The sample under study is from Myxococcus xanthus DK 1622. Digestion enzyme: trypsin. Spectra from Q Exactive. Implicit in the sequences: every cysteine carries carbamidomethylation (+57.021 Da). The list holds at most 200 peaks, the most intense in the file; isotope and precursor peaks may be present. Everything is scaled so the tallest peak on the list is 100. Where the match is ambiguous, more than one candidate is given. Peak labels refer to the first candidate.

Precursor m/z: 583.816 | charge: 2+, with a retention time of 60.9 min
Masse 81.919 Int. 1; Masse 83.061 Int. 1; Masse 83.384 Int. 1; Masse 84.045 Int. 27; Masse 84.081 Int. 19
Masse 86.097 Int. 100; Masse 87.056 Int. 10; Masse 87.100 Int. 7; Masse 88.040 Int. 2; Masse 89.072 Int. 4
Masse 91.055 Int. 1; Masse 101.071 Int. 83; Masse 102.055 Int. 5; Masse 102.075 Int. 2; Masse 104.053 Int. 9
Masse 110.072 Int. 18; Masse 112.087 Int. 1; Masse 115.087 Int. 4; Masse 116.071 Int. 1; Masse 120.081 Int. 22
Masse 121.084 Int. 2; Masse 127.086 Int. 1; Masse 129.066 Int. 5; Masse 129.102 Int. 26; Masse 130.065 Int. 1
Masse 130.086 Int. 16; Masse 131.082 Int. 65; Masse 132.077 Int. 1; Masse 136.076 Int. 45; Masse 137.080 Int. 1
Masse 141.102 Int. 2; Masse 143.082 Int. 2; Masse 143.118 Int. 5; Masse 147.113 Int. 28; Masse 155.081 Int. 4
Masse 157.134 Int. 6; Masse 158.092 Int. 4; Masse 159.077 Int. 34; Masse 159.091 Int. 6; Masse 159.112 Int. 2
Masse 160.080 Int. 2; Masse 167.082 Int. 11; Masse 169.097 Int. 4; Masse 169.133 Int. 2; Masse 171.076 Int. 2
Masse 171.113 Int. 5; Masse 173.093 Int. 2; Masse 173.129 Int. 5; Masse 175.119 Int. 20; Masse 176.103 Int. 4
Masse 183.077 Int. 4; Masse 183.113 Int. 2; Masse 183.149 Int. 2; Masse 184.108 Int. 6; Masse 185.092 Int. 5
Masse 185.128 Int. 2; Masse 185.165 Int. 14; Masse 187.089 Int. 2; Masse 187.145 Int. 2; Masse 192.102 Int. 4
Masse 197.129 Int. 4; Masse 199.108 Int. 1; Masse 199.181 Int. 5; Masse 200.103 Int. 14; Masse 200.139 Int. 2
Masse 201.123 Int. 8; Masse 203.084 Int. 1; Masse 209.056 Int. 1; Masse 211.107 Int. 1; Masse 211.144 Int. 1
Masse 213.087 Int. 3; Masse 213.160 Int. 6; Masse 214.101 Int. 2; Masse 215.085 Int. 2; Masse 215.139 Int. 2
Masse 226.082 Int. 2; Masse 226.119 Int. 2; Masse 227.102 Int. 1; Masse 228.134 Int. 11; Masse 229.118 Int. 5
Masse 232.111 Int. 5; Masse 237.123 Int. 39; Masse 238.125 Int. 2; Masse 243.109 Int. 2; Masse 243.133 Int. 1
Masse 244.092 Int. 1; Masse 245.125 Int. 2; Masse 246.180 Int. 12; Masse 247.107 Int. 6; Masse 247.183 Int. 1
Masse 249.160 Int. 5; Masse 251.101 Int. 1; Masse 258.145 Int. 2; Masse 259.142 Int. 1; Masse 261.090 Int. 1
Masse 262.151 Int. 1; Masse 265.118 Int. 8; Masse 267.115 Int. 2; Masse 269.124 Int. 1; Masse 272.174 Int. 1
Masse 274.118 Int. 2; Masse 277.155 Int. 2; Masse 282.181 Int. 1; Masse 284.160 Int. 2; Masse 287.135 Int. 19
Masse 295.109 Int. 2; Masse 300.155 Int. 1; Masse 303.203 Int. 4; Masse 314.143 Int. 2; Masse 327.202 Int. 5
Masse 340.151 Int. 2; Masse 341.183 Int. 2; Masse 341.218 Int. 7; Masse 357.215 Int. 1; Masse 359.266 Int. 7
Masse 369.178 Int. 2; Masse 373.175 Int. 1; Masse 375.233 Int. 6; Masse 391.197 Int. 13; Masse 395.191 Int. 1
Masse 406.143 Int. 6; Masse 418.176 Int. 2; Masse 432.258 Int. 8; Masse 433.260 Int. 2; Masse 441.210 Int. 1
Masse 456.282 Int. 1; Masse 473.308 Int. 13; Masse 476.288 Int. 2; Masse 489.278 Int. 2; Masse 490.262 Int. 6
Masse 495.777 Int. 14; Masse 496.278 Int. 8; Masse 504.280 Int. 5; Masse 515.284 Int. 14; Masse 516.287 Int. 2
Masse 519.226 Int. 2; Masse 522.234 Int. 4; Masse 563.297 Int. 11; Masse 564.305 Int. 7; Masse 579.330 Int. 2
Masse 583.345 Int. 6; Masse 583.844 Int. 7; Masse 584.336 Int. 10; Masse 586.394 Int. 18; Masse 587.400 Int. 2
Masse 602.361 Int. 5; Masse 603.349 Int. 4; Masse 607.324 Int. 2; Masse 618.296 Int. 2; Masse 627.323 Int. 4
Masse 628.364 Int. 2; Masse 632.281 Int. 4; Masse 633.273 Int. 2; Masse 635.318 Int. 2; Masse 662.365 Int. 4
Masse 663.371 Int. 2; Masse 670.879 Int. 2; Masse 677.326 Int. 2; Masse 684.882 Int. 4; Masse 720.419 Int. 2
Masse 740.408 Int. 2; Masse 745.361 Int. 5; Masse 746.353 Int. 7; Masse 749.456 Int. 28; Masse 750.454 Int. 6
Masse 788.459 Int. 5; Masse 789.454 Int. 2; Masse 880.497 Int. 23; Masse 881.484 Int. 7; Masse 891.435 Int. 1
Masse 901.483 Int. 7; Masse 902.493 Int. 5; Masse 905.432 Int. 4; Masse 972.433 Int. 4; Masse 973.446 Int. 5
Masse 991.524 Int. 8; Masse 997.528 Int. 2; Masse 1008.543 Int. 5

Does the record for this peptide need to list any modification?
No, none.

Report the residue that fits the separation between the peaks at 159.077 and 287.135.
Gap of 128.058 observed, consistent with residue mass 128.059 for glutamine (Q).

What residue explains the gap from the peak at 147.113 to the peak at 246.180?
The residue matching the gap of 99.067 is valine (V), residue mass 99.068.

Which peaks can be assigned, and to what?
147.113 (y1+ +K); 246.180 (y2+ +V); 359.266 (y3+ +L); 473.308 (y4+ +N); 586.394 (y5+ +L); 749.456 (y6+ +Y); 375.233 (y6++); 880.497 (y7+ +M); 159.077 (b2+ +SA); 287.135 (b3+ +Q); 418.176 (b4+ +M); 129.102 (y1-H2O+); 130.086 (y1-NH3+); 456.282 (y4-NH3+); 991.524 (y8-NH3+); 269.124 (b3-H2O+); 131.082 (a2+); 259.142 (a3+); 185.165 (internal-LV-CO); 200.103 (internal-AQ); 200.139 (internal-LN-CO); 213.160 (internal-LV); 228.134 (internal-LN); 249.160 (internal-YL-CO); 267.115 (internal-MY-CO); 277.155 (internal-YL); 295.109 (internal-MY); 327.202 (internal-NLV); 341.218 (internal-LNL); 391.197 (internal-YLN); 504.280 (internal-YLNL); 522.234 (internal-MYLN); 84.045 (Imm-Q-NH3); 84.081 (Imm-K-NH3); 86.097 (Imm-L/I); 87.056 (Imm-N); 101.071 (Imm-Q); 104.053 (Imm-M); 136.076 (Imm-Y); 87.100 (Imm-L/I isotope); 102.075 (Imm-Q isotope); 137.080 (Imm-Y isotope); 160.080 (b2+ isotope); 247.183 (y2+ isotope); 587.400 (y5+ isotope); 750.454 (y6+ isotope)

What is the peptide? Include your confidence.
SAQMYLNLVK
P(correct): 99%
Competing matches: nothing close
Further peaks fit a co-eluting peptide: QREQSDLDLVMAVSR, 3+, precursor 582.97. Ions: 175.119 (y1+); 262.151 (y2+); 432.258 (y4+); 563.297 (y5+); 662.365 (y6+); 972.433 (b8+)